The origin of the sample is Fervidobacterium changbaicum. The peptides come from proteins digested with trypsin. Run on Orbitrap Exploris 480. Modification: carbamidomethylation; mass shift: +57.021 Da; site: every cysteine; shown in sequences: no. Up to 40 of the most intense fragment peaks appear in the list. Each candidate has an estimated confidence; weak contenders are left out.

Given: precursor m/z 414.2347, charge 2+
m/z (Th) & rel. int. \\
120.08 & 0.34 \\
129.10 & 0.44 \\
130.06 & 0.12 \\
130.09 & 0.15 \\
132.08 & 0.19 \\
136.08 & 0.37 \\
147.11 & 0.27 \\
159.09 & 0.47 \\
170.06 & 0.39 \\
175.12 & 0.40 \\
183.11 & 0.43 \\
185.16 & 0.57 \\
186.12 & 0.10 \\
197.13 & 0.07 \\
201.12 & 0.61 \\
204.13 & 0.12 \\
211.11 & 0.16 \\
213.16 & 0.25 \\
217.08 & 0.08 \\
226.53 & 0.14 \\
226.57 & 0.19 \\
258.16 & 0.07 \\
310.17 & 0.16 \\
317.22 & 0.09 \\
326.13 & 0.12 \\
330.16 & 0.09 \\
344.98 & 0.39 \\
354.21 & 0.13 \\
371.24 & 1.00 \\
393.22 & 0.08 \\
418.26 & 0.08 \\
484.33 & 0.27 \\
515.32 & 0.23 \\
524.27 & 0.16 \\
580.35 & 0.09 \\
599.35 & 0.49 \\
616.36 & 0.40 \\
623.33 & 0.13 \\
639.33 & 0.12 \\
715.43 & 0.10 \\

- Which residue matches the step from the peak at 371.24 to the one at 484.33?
  Observed 113.09, residue mass 113.08, matched to leucine or isoleucine (L/I).

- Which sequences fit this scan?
  DIDLPVR (98%)

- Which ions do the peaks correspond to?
  y3	371.24
a2	201.12
y5	599.35
y1	175.12
y4	484.33
b2-H2O	211.11
y3-NH3	354.21
b3-H2O	326.13

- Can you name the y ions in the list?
  y1, y3, y4 and y5.

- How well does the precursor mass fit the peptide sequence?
  Error in ppm: 0.0 (calculated m/z 414.2347).

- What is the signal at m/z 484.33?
  You are looking at y4 at m/z 484.33, which corresponds to the last 4 residues (LPVR), charge 1+.

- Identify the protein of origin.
  ATP-binding protein (CBS1_08685, A0ABX5QTC7), residues 371 to 377 (other genes whose proteins hold it: 1).